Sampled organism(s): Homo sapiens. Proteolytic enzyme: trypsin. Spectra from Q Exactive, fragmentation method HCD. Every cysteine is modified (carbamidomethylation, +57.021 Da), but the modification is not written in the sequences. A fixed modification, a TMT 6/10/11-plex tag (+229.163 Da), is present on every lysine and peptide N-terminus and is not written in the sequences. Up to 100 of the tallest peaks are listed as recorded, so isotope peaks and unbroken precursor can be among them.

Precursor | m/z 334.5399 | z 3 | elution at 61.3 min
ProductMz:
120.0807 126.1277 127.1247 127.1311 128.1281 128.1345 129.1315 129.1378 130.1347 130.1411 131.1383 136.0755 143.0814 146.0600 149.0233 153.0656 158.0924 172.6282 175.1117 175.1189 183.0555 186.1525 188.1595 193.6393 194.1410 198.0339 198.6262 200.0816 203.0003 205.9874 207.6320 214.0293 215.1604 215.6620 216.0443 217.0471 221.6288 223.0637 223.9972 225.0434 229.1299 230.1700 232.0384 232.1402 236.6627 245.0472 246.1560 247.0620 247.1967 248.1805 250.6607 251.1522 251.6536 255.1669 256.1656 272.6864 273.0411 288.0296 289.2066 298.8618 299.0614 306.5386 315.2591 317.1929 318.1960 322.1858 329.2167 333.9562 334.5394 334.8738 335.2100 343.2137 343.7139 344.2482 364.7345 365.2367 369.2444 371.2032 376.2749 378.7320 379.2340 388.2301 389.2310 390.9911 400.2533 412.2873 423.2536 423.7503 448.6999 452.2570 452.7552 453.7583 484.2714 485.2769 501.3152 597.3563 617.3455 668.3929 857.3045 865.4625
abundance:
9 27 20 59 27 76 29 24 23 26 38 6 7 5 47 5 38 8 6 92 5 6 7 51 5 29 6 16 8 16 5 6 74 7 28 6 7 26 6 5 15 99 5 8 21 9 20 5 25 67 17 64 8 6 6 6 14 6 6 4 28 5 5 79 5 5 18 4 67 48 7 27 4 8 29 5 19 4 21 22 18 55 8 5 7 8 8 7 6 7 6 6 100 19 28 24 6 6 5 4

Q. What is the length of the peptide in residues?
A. The peptide has 7 residues.

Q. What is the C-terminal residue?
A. R (arginine).

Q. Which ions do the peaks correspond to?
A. 175.1189 y1 +R | 246.1560 y2 +A | 317.1929 y3 +A | 388.2301 y4 +A | 501.3152 y5 +L | 193.6393 b1^2 +R | 251.1522 b2^2 +D | 343.2137 b4^2 +LA | 378.7320 b5^2 +A | 158.0924 y1-NH3 | 229.1299 y2-NH3 | 371.2032 y4-NH3 | 484.2714 b2-NH3 | 597.3563 b3-NH3 | 668.3929 b4-NH3 | 334.5394 precursor^3 | 143.0814 internal AA | 256.1656 internal LAA | 230.1700 intact tag | 126.1277 reporter ion | 127.1247 reporter ion | 127.1311 reporter ion | 128.1281 reporter ion | 128.1345 reporter ion | 129.1315 reporter ion | 129.1378 reporter ion | 130.1347 reporter ion | 130.1411 reporter ion | 131.1383 reporter ion | 194.1410 b1^2 13C | 251.6536 b2^2 13C | 318.1960 y3 13C | 334.8738 precursor^3 13C | 335.2100 precursor^3 13C2 | 343.7139 b4^2 13C | 379.2340 b5^2 13C | 389.2310 y4 13C | 485.2769 b2-NH3 13C

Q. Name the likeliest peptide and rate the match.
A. RDLAAAR
Confidence: confident